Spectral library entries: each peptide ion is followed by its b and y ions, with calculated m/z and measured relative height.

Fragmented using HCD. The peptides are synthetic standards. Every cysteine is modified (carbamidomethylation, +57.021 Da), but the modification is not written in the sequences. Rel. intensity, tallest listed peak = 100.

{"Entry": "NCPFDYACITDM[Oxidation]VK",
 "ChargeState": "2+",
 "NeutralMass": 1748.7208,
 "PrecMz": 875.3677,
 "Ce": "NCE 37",
 "mzs": [147.113,246.181,275.081,372.134,393.217,508.244,519.202,609.291,722.375,882.406,953.443,1116.506,1231.533,1378.602,1475.655],
 "intensities": [27,23,100,21,39,34,2,64,23,32,38,19,18,8,10],
 "label": ["y1+","y2+","b2+","b3+","y3+","y4+","b4+","y5+","y6+","y7+","y8+","y9+","y10+","y11+","y12+"]}

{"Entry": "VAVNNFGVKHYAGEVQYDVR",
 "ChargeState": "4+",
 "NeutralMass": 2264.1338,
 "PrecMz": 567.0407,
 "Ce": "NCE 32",
 "mzs": [171.113,175.119,270.181,274.187,276.642,340.672,384.224,389.214,390.206,453.239,496.253,498.267,533.793,552.278,600.288,627.980,645.336,650.844,665.994,668.818,679.354,680.336,699.017,702.357,722.696,732.865,743.875,779.405,782.399,793.410,810.910,857.439,884.444,908.447,941.466,965.469,998.487,1036.506,1199.569,1336.628],
 "intensities": [36,12,4,100,3,2,2,20,4,2,2,3,1,51,2,2,5,3,5,4,2,42,6,1,4,3,21,16,1,5,9,1,6,2,9,13,8,9,4,2],
 "label": ["b2+","y1+","b3+","y2+","y4++","y5++","b4+","y3+","y6++","b13+++","b14+++","b5+","b10++","y4+","y10++","y16+++","b6+","b12++","y17+++","y11++","b13++","y5+","y18+++","b7+","y19+++","y12++","b14++","y6+","y13++","b15++","y14++","b16++","y15++","y7+","y16++","y8+","y17++","y9+","y10+","y11+"]}

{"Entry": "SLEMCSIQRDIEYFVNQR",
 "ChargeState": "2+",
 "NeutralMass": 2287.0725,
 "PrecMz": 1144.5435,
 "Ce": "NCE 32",
 "mzs": [175.119,303.178,330.166,417.220,516.289,663.357,826.421,834.429,955.463,979.964,1068.547,1105.513,1183.574,1220.540,1333.624,1462.667],
 "intensities": [35,7,10,7,8,16,57,6,21,100,56,9,26,41,9,29],
 "label": ["y1+","y2+","b3+","y3+","y4+","y5+","y6+","y13++","y7+","y15++","y8+","b9+","y9+","b10+","b11+","b12+"]}

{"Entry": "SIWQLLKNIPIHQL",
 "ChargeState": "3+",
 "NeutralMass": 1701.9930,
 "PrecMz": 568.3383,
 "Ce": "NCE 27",
 "mzs": [132.102,201.123,260.160,304.182,387.203,397.219,435.266,481.793,492.287,510.303,515.261,538.335,548.829,594.877,607.356,628.345,658.906,720.440,741.429,751.946,834.483,869.524,983.567,1096.651,1188.746],
 "intensities": [3,62,3,17,3,21,7,4,12,4,3,3,3,4,100,7,8,4,9,79,7,7,30,4,3],
 "label": ["y1+","b2+","y2+","y5++","b3+","y3+","b7++","y8++","b8++","y4+","b4+","y9++","b9++","y10++","y5+","b5+","y11++","y6+","b6+","y12++","y7+","b7+","b8+","b9+","y10+"]}

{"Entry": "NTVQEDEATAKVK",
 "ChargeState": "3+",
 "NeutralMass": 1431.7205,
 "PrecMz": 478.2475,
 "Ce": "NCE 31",
 "mzs": [147.113,216.098,223.160,246.181,273.684,309.203,315.166,373.724,374.276,431.237,443.225,445.313,495.759,546.361,559.788,572.267,609.322,617.398,643.815,659.846,687.294,746.441,861.468,990.510,1118.569],
 "intensities": [40,63,1,31,17,14,12,8,28,11,7,53,18,100,38,4,40,73,1,6,4,24,35,57,9],
 "label": ["y1+","b2+","y4++","y2+","y5++","y6++","b3+","y7++","y3+","y8++","b4+","y4+","y9++","y5+","y10++","b5+","y11++","y6+","b12++","y12++","b6+","y7+","y8+","y9+","y10+"]}